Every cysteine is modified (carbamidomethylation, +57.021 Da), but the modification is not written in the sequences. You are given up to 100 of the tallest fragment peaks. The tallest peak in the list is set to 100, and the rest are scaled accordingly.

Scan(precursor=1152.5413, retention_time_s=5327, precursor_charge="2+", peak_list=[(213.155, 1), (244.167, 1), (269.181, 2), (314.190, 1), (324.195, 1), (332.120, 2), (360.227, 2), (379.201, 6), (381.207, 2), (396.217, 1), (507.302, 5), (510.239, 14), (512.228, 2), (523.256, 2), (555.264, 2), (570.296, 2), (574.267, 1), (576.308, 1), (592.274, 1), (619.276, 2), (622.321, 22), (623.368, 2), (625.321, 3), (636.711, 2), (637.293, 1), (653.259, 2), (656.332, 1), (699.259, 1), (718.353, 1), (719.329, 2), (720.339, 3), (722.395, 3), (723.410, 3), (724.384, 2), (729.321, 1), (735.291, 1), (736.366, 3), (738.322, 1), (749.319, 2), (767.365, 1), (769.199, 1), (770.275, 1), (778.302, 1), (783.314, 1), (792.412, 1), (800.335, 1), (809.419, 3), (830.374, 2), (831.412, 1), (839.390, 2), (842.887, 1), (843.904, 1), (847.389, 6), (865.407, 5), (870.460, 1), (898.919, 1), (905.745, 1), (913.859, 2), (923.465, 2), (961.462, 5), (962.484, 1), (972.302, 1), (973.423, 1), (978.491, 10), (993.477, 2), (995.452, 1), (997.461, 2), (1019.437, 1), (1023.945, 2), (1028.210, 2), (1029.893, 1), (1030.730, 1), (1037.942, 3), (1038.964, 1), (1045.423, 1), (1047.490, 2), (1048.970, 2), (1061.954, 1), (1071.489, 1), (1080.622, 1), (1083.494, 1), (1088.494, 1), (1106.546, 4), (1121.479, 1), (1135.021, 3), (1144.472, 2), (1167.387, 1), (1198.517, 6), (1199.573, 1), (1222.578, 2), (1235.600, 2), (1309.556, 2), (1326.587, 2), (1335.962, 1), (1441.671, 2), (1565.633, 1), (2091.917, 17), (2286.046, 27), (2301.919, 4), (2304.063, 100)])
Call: VLFFDNELQDCNSVLMMTK
Reliability: 99%
Modifications: only the fixed ones; Formula: C100H158N24O32S3; Calculated mass: 2303.0636 Da; Precursor error: +1.9 ppm; Intensity explained: 62%; Precursor neutral mass: 2303.068 Da; Order taken from the database: V1-L2, V14-L15, M17-K19
Identified fragments:
y3: 379.201
y4: 510.239
y6: 722.395
y7: 809.419
y8: 923.465
y9: 1083.494
y10: 1198.517
y11: 1326.587
y12++: 720.339
y17: 2091.917
b3: 360.227
b4: 507.302
b5: 622.321
b6: 736.366
b7: 865.407
b8: 978.491
b9: 1106.546
y11-NH3: 1309.556
y17-NH3++: 1037.942
b6-H2O: 718.353
b6-NH3: 719.329
b7-H2O: 847.389
b8-NH3: 961.462
parent: 2304.063
int LFFD: 523.256

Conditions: The proteins had been digested by trypsin. Instrument | timsTOF Pro.